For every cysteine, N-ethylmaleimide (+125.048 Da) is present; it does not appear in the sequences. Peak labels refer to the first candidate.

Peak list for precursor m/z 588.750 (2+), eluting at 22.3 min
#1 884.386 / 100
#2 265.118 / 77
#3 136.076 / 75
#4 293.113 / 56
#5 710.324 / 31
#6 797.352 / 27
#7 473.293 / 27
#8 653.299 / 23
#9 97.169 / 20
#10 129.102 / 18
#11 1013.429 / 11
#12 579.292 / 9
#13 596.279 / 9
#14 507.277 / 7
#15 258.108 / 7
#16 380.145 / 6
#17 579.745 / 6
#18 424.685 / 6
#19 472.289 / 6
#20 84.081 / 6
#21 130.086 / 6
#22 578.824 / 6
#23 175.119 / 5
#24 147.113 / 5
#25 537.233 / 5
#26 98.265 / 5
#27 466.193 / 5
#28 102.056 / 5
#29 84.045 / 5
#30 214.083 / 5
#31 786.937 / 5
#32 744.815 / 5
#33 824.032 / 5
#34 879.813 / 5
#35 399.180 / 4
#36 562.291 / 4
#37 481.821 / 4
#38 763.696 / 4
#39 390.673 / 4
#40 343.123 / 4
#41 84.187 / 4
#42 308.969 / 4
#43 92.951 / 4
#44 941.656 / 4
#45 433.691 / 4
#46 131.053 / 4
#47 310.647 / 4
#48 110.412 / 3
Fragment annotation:
- 175.119: y1 +R
- 596.279: y6
- 653.299: y7 +G
- 710.324: y8 +G
- 797.352: y9 +S
- 399.180: y9^2+
- 884.386: y10 +S
- 1013.429: y11 +E
- 293.113: b2 +YE
- 380.145: b3 +S
- 433.691: y10-18^2+
- 265.118: a2
- 579.745: p-18^2+
- 84.045: imm. E-18
- 102.056: imm. E
- 136.076: imm. Y
Peptide candidates:
- YESSGGGGGSYR - 99%
Modified residues: none; Formula: C48H69N15O20; Calculated mass: 1175.4843 Da; Intensity explained: 68%; Bond coverage: 7 of 11; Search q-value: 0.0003; Source protein: Caprin homolog (Capr, Q9I7D3); Protein's organism: Drosophila melanogaster; Precursor neutral mass: 1175.485 Da

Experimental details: Taxon: Drosophila melanogaster. Experimental condition: strain: S2R+; material: cells; genotype: control knockdown (lacZ dsRNA). Proteins were proteolysed with trypsin. Setup: Q Exactive Plus, HCD.